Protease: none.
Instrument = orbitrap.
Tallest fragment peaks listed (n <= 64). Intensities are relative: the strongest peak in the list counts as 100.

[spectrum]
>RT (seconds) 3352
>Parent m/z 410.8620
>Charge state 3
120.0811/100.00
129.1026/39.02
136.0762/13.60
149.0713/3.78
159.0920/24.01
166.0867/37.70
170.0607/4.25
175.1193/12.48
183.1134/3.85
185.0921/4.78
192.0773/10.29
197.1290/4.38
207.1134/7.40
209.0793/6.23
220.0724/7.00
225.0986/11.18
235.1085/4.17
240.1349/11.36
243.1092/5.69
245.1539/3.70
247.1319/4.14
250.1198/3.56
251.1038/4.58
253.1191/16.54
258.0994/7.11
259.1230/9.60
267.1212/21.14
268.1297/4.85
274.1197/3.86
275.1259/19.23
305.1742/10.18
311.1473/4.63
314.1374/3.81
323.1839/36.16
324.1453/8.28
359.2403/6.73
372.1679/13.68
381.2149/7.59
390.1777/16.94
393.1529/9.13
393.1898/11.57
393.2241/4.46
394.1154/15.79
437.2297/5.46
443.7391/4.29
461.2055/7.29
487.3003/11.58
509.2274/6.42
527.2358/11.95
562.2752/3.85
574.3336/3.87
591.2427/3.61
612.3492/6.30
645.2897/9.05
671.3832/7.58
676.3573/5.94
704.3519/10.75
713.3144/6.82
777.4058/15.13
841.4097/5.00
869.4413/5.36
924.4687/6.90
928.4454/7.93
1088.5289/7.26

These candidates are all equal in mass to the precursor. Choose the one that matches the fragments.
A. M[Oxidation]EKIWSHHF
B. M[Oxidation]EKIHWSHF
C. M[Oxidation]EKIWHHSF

C
Matched b and y ions: 5 for A, 5 for B and 7 for C.

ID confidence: very strong
Identified fragments:
- imm(F), 120.08
- imm(W), 159.09
- y1, 166.09
- y2-H2O, 235.11
- y2, 253.12
- y3-H2O, 372.17
- y3, 390.18
- internal IWH, 437.23
- internal WHH, 461.21
- y4-H2O, 509.23
- y4, 527.24
- b5, 704.35
- y5, 713.31
- b6-CH4SO, 777.41
- b6, 841.41